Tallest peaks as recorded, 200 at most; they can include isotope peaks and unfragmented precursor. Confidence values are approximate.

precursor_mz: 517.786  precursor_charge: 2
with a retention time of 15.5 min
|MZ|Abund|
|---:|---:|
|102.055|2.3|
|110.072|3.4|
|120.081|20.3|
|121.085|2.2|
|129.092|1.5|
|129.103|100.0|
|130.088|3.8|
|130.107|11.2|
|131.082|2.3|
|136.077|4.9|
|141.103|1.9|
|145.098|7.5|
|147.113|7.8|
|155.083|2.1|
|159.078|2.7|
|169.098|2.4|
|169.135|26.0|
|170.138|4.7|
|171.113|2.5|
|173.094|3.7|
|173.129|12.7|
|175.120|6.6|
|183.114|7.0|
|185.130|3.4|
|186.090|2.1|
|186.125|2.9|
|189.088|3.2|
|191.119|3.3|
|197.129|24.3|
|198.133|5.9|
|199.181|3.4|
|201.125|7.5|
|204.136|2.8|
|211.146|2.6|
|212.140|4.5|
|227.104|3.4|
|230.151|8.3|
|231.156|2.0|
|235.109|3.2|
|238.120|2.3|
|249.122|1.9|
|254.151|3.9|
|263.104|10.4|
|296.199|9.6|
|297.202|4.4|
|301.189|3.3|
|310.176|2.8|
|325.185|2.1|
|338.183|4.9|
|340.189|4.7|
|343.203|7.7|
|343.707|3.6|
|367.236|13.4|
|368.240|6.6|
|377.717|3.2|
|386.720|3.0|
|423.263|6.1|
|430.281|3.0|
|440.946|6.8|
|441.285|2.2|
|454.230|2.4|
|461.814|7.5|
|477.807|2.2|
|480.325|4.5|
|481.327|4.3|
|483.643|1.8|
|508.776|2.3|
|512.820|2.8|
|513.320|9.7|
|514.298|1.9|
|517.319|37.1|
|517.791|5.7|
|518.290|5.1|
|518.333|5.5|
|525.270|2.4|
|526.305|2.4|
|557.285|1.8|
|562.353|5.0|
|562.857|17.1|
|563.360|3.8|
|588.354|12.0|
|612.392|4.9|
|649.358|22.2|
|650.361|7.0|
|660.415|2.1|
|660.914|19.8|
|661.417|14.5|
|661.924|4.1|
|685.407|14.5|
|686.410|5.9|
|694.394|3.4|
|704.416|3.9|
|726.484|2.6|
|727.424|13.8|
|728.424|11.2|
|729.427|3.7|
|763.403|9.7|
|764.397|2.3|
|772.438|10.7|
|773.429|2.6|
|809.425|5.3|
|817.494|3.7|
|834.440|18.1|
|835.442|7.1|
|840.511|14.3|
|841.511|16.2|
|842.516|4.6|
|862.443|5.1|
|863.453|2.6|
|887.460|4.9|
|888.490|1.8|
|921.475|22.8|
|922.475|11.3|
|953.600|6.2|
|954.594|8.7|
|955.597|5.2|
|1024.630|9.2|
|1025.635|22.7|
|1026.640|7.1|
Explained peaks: 147.113 -> y1 +K, 310.176 -> y2 +Y, 423.263 -> y3 +L, 649.358 -> y5 +PE, 325.185 -> y5(2+), 763.403 -> y6 +N, 834.440 -> y7 +A, 921.475 -> y8 +S, 201.125 -> b2 +LS, 129.103 -> y1-H2O, 130.088 -> y1-NH3, 183.114 -> b2-H2O, 254.151 -> b3-H2O, 173.129 -> a2, 508.776 -> precursor-H2O(2+), 102.055 -> imm. E, 136.077 -> imm. Y, 130.107 -> y1-H2O 13C, 650.361 -> y5 13C, 835.442 -> y7 13C, 922.475 -> y8 13C
Suggested sequence: LSANPELYK - high
Mods: none
Molecular formula: C47H75N11O15
Share of listed intensity explained: 30%
Backbone bonds with an ion: 7 of 8
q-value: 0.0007
From protein: DUF4264 domain-containing protein (DEACI_1937, A0A8S0VWV7)
Protein positions: 25-33
Organism: Acididesulfobacillus acetoxydans
Order taken from the database: P5-E6
Likely co-fragmented peptide: FDSPASAAIR (2+, m/z 517.77): 175.120 -> y1, 263.104 -> b2, 430.281 -> y4, 588.354 -> y6, 685.407 -> y7, 772.438 -> y8, 887.460 -> y9

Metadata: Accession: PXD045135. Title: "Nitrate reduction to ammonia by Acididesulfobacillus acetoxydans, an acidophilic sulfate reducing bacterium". The biological source of the sample is Acididesulfobacillus acetoxydans. Conditions of this sample: strain: DSM 29876; material: cells; medium: anoxic basal medium with glycerol and yeast extract; time: mid-exponential phase; treatment: sulfate as electron acceptor (20 mM sulfate). Enzymatic digestion was performed using trypsin. Instrument: Orbitrap Exploris 480; fragmentation: HCD.